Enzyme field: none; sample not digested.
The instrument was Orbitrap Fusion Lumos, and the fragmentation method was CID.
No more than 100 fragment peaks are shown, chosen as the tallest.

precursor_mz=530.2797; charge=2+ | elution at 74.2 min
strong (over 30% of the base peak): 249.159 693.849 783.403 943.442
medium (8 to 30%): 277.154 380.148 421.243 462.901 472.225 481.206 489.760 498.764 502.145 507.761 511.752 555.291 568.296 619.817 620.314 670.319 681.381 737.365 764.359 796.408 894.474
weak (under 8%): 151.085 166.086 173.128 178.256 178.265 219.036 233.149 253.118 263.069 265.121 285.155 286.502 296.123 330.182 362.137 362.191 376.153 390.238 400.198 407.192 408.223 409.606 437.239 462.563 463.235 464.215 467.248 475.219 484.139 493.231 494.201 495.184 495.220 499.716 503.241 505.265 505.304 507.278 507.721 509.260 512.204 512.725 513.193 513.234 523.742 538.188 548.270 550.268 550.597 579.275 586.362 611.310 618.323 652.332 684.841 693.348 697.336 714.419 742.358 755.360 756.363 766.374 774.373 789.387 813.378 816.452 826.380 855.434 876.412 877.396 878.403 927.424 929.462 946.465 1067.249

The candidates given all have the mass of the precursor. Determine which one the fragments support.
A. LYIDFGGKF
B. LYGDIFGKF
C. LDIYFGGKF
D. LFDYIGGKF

A.

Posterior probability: 99%
Matched peaks: 166.086 -> y1 | 249.159 -> a2 | 277.154 -> b2 | 390.238 -> b3 | 408.223 -> y4 | 505.265 -> b4 | 555.291 -> y5 | 652.332 -> b5 | 670.319 -> y6 | 766.374 -> b7 | 783.403 -> y7 | 894.474 -> b8 | 946.465 -> y8
Probably mixed in: IPDEIIDM(ox)V (2+), giving 265.121 -> y2 | 380.148 -> y3 | 493.231 -> y4 | 568.296 -> b5 | 681.381 -> b6 | 796.408 -> b7 | 943.442 -> b8